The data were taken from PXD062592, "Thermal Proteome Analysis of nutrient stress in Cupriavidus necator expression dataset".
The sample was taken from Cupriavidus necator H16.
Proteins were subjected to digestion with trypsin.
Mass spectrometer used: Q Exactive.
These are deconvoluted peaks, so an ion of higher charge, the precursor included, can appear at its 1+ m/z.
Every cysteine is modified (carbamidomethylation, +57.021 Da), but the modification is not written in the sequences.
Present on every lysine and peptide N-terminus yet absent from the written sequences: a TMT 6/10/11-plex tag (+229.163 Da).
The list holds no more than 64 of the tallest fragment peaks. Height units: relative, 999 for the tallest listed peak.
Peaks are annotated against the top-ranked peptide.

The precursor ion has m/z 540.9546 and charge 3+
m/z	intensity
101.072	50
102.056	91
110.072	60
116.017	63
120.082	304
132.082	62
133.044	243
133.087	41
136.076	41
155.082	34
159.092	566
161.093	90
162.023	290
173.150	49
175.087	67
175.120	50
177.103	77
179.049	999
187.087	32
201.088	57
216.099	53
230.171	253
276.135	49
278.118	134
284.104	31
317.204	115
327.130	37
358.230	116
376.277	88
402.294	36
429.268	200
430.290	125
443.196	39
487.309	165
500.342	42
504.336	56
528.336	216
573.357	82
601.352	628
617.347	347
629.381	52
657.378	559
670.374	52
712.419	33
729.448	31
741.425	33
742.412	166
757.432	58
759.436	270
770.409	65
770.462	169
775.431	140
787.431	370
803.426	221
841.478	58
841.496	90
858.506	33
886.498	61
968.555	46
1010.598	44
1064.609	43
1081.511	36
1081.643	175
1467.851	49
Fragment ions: 161.09 (y2 +AA), 358.23 (b1 +Q), 429.27 (b2 +A), 528.34 (b3 +V), 657.38 (b4 +E), 770.46 (b5 +I), 841.50 (b6 +A), 500.34 (a3), 629.38 (a4), 101.07 (immonium Q), 102.06 (immonium E), 120.08 (immonium F), 230.17 (tag ion)
Peptide: QAVEIAETNFQAA
Posterior probability: 99%
Other candidates: -
Modifications: only the fixed ones
Calculated monoisotopic mass: 1619.8358 Da
Error: +3.8 ppm
Share of listed intensity explained: 25%
Cleavages seen: 7 of 12
Protein: Phasin (phaP1, Q0KBV4)
Residues: 154-166
Cleavage: one end was not made by the enzyme